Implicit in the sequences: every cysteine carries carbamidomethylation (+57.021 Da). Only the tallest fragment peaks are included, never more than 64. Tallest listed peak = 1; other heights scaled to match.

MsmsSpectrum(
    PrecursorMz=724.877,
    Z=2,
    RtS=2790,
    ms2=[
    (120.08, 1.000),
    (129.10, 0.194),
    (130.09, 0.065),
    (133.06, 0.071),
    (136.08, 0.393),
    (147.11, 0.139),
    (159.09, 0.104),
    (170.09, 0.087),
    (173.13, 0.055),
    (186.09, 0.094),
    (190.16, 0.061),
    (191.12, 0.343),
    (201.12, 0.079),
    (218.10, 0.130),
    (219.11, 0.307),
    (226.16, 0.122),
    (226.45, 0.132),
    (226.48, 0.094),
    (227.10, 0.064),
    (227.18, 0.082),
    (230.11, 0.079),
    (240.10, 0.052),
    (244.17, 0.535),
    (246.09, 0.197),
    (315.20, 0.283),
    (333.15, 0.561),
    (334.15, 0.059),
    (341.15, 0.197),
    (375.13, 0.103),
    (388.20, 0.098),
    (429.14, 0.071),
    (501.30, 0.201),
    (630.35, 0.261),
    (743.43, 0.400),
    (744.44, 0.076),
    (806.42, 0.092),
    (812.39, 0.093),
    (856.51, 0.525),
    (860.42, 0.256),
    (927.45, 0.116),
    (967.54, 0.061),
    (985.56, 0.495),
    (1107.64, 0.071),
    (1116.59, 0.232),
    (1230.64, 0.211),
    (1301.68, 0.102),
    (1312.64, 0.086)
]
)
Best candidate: FANMELLESVAPK (99%)
Modified residues: none
Formula: C65H105N15O20S
Calculated monoisotopic mass: 1447.7381 Da
Matched intensity: 71%
Backbone bonds with an ion: 11 of 12
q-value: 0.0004
Measured neutral mass: 1447.739 Da
Annotated peaks: 120.08 (F immonium) | 333.15 (b_3) | 244.17 (y_2) | 856.51 (y_8) | 985.56 (y_9) | 743.43 (y_7) | 191.12 (a_2) | 219.11 (b_2) | 315.20 (y_3) | 630.35 (y_6) | 1116.59 (y_10) | 1230.64 (y_11) | 501.30 (y_5) | 246.09 (internal NM) | 129.10 (y_1-H2O) | 147.11 (y_1) | 218.10 (internal NM-CO) | 375.13 (internal NME) | 1301.68 (y_12) | 186.09 (internal AN) | 227.18 (internal LL) | 130.09 (y_1-NH3) | 967.54 (y_9-H2O)

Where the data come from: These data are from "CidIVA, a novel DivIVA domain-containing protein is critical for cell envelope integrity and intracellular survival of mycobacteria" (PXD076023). FLAG immunoprecipitation from cell lysates; reduction with TCEP, alkylation with iodoacetamide, trypsin digestion 16 h at 37 °C, C18 cleanup; LC-MS/MS on Orbitrap, Proteome Discoverer results. Sample conditions: organism: Mycobacterium smegmatis; material: cell lysate immunoprecipitate; treatment: anti-FLAG pull-down; time: 12 h growth. Proteins were proteolysed with trypsin. The peptide ions were fragmented by HCD; the mass spectrometer was orbitrap.